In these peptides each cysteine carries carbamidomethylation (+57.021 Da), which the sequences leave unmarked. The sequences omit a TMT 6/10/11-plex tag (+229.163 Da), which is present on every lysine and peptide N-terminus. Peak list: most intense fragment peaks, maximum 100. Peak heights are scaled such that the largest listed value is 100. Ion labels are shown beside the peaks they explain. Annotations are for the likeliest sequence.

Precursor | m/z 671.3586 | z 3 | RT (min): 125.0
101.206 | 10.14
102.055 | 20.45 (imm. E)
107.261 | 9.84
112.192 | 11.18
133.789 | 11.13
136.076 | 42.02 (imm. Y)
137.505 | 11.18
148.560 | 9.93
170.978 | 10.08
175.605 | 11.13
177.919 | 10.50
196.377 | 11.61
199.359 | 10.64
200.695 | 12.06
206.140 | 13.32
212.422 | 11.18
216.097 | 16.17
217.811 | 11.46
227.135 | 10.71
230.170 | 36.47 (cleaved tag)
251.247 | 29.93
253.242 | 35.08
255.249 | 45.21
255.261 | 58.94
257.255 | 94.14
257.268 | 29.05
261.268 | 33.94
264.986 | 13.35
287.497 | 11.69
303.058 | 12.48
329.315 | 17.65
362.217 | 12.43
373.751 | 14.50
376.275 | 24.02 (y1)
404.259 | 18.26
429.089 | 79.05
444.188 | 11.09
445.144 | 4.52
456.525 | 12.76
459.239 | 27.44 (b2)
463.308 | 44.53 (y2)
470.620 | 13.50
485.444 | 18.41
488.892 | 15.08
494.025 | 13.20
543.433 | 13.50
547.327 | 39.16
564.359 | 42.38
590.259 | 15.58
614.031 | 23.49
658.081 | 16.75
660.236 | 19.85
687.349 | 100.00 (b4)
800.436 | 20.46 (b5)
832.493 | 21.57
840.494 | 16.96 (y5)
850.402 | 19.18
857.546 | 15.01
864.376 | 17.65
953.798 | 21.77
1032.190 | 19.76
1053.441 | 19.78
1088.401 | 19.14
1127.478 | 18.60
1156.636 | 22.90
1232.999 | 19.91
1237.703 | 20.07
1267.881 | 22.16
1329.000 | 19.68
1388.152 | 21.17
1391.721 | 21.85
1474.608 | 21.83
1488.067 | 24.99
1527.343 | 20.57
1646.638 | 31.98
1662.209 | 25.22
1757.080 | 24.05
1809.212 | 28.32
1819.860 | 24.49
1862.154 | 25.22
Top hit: NDLDIEGGEYTLSK
Est. probability: 90%
Modifications: only the fixed ones
Monoisotopic mass: 2011.0515 Da
Precursor mass error: +1.2 ppm
Taxon: Cyprinodon variegatus
Observed mass: 2011.054 Da

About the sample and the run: This one is from Cyprinodon variegatus. Experimental condition: run type: fraction series; material: liver; sex: male; TMT mix: 5 ethinyl estradiol 100 ng/L pools and 5 solvent control (DMSO) pools; time: 7 days exposure. For digestion, trypsin was used. Spectra from LTQ Orbitrap Elite.